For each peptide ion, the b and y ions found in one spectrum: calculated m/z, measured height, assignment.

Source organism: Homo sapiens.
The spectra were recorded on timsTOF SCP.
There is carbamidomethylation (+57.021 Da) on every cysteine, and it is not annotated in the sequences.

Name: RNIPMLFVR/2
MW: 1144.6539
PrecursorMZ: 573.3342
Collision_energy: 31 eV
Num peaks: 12
274.187 60 y2
384.235 85 b3
421.256 59 y3
534.340 62 y4
612.329 86 b5
665.380 59 y5
725.413 71 b6
762.433 86 y6
872.481 50 b7
875.517 50 y7
971.549 51 b8
989.560 100 y8

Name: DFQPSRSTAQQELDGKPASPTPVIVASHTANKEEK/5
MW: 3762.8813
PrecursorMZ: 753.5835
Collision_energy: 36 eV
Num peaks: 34
263.103 35 b2
267.150 18 y4++
391.161 41 b3
488.214 21 b4
533.293 27 y4
557.778 26 y10++
559.765 8 b10++
607.312 26 y11++
623.794 40 b11++
647.336 38 y5
663.854 32 y12++
713.388 56 y13++
718.373 38 y6
731.347 30 b6
744.857 21 b13++
761.915 100 y14++
802.371 20 b14++
812.439 24 y15++
818.379 29 b7
819.421 19 y7
830.882 26 b15++
860.965 55 y16++
904.481 11 y17++
919.427 7 b8
940.000 26 y18++
956.480 44 y8
988.526 42 y19++
990.464 20 b9
1022.490 24 b19++
1043.512 17 y9
1081.084 38 y21++
1114.549 10 y10
1118.522 25 b10
1121.540 16 b21++

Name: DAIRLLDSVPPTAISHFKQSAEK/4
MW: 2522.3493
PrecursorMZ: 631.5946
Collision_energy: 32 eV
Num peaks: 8
434.225 59 y4
569.341 43 b5
682.425 14 b6
722.383 63 y13++
770.910 100 y14++
797.452 26 b7
884.484 49 b8
983.552 54 b9

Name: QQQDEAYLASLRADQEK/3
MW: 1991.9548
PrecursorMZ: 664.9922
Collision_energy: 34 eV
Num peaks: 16
276.155 49 y2
404.214 71 y3
473.751 63 y8++
500.210 24 b4
509.270 45 y9++
565.812 40 y10++
647.344 64 y11++
682.862 41 y12++
746.379 36 y6
747.383 49 y13++
804.897 100 y14++
859.463 12 y7
868.926 40 y15++
946.495 18 y8
1017.532 11 y9
1130.616 34 y10

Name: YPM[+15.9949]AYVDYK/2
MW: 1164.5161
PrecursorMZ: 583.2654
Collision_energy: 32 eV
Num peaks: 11
310.176 100 y2
408.159 37 b3
425.203 31 y3
479.196 39 b4
524.271 24 y4
642.259 36 b5
687.335 34 y5
741.328 25 b6
758.372 19 y6
856.355 59 b7
905.407 49 y7

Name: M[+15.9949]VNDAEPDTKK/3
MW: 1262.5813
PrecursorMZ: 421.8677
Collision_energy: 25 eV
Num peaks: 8
361.154 30 b3
376.255 67 y3
476.181 31 b4
491.282 85 y4
509.246 75 y9++
547.218 100 b5
588.335 37 y5
788.415 57 y7

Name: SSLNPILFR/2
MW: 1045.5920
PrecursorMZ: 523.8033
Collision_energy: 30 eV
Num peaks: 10
288.155 19 b3
322.187 31 y2
402.198 14 b4
435.271 25 y3
548.355 24 y4
612.335 17 b6
645.408 100 y5
759.451 63 y6
872.488 18 b8
872.535 18 y7